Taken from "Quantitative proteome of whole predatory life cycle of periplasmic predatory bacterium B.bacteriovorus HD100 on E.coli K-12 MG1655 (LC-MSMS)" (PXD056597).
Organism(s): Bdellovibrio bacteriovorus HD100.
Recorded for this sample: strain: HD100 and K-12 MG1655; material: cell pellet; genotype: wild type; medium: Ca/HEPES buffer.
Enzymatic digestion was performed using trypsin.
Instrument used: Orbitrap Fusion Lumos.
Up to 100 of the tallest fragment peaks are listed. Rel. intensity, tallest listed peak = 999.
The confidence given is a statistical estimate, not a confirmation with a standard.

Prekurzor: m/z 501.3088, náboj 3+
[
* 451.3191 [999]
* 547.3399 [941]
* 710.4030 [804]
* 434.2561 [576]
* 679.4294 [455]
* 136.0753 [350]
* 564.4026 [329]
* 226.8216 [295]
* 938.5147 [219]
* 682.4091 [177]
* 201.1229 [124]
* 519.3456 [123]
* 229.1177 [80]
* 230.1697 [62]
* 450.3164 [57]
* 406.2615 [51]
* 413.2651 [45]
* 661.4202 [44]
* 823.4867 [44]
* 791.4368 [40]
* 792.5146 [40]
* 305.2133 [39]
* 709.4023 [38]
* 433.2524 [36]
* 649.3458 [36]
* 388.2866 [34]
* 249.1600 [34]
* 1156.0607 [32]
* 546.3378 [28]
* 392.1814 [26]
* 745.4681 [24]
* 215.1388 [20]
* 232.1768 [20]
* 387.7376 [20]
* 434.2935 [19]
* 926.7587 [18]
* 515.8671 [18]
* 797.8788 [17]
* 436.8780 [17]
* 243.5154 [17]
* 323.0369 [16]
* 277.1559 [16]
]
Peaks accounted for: 451.3191 (y1+) | 564.4026 (y2+) | 679.4294 (y3+) | 792.5146 (y4+) | 434.2561 (b1+) | 547.3399 (b2+) | 710.4030 (b3+) | 823.4867 (b4+) | 938.5147 (b5+) | 434.2935 (y1-NH3+) | 661.4202 (y3-H2O+) | 406.2615 (a1+) | 519.3456 (a2+) | 682.4091 (a3+) | 201.1229 (ID-CO internal) | 229.1177 (ID internal) | 249.1600 (LY-CO internal) | 277.1559 (LY internal) | 392.1814 (YID internal) | 136.0753 (Y immonium) | 305.2133 (whole tag)
First choice: [TMTpro]-ELYIDIK[TMTpro], probability 99%
Calculated monoisotopic mass: 1500.9049 Da | Error: -0.2 ppm | Backbone bonds with an ion: 6 of 6 | Protein: Soluble lytic murein transglycosylase (Bd1285, Q6MNH0) | Location: 155-161 | Taxon: Bdellovibrio bacteriovorus | Observed mass: 1500.905 Da